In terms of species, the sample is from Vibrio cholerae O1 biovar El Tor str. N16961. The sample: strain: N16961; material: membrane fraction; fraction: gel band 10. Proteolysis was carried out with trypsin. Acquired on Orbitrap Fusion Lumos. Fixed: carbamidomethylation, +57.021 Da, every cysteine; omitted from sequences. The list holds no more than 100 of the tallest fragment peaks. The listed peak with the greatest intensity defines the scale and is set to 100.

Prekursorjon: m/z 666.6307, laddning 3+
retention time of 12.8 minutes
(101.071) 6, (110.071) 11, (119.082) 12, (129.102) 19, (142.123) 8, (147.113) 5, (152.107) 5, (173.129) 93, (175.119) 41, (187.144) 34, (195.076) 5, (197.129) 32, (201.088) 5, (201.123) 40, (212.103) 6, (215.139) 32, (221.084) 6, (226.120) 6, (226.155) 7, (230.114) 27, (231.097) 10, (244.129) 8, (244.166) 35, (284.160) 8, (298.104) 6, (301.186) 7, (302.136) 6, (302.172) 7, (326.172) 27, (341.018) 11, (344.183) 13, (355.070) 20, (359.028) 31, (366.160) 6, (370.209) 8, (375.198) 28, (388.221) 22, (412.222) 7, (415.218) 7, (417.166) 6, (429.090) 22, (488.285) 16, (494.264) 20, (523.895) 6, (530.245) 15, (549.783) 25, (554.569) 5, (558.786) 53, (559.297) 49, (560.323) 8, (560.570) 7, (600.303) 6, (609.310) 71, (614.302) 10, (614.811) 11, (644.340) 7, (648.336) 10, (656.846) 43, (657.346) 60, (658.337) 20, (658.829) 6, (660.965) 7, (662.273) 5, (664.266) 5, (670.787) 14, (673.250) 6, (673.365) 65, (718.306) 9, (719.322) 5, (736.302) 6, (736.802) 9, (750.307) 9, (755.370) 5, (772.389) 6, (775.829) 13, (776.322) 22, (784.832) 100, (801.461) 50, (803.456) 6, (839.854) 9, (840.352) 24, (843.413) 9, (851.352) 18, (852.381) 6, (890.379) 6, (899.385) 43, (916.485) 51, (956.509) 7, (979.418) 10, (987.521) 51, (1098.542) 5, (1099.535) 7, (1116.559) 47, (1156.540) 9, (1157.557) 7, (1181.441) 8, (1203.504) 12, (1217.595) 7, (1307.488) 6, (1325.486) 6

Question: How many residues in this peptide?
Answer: 18 residues long.

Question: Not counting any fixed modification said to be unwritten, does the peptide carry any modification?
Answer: The answer is no.

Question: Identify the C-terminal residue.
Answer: Lysine [K].

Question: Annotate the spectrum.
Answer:
imm. Q 101.071
imm. H 110.071
y1-H2O 129.102
y1 147.113
a2 173.129
b2 201.123
y2-H2O 226.155
y2 244.166
b3-H2O 284.160
b3 302.172
internal-PMH 366.160
y4-H2O 370.209
y4 388.221
b4-H2O 412.222
y12-NH3++ 662.273
y12++ 670.787
internal-PMHSHQ 718.306
y13++ 736.302
y13++ 13C 736.802
y7 750.307
y14-H2O++ 775.829
y14-NH3++ 776.322
y14++ 784.832
y15-H2O++ 839.854
y15-NH3++ 840.352
y8 851.352
y16-H2O++ 890.379
y16++ 899.385
y9 979.418
y11 1203.504

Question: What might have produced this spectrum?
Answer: SLTQPMHSHQTSCDGSPK
Confidence: 0.99
Next best: nothing close

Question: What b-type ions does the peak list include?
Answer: b2 and b3.

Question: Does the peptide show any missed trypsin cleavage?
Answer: None.

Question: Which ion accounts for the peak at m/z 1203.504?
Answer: The ion observed at m/z 1203.504 is y11. It represents the last 11 residues (SHQTSCDGSPK), charge 1+.

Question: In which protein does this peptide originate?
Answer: P-type Zn(2+) transporter (VC_1033, Q9KT72), residues 12 to 29.